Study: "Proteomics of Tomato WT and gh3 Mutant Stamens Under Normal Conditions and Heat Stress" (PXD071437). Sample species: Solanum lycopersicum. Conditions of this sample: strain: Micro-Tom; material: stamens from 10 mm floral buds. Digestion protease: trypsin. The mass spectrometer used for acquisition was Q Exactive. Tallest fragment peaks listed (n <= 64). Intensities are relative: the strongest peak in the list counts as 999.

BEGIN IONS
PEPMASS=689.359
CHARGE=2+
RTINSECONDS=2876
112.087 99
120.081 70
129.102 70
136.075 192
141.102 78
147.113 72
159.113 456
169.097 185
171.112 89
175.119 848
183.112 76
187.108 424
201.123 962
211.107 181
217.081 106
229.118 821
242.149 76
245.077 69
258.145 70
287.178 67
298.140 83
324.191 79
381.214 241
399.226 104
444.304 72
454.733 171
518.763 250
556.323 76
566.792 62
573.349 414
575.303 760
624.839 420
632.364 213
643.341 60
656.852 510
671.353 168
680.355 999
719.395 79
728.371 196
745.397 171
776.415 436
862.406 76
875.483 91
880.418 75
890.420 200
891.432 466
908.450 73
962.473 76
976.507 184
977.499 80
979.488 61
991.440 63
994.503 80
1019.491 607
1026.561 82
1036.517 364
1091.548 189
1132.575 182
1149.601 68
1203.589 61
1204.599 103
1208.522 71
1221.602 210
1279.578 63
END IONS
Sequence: EVIGAYGDELRR (confidence 99%)
Mods: none
Molecular formula: C59H96N18O20
Explained intensity: 68%
Bond coverage: 9 of 11
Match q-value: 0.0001
Neutral mass: 1376.703 Da
Residues whose order the peaks leave open: G7-D8, L10-R11
Explained peaks: 680.355 = prec-H2O²⁺, 201.123 = a2, 175.119 = y1, 229.118 = b2, 575.303 = y10²⁺, 1019.491 = y9-NH3, 891.432 = y7-NH3, 624.839 = y11²⁺, 573.349 = y4, 1036.517 = y9, 518.763 = y9²⁺, 381.214 = b4-H2O, 728.371 = y6-NH3, 136.075 = immonium Y, 1132.575 = y10-NH3, 211.107 = b2-H2O, 454.733 = y7²⁺, 745.397 = y6, 671.353 = y5-NH3, 217.081 = DE-CO internal, 399.226 = b4, 112.087 = immonium R-NH3, 171.112 = IG internal, 324.191 = b3-H2O, 242.149 = IGA internal, 556.323 = y4-NH3, 962.473 = y8-NH3, 908.450 = y7, 444.304 = y3, 245.077 = DE internal, 1149.601 = y10, 566.792 = y10-NH3²⁺, 979.488 = y8, 1203.589 = b11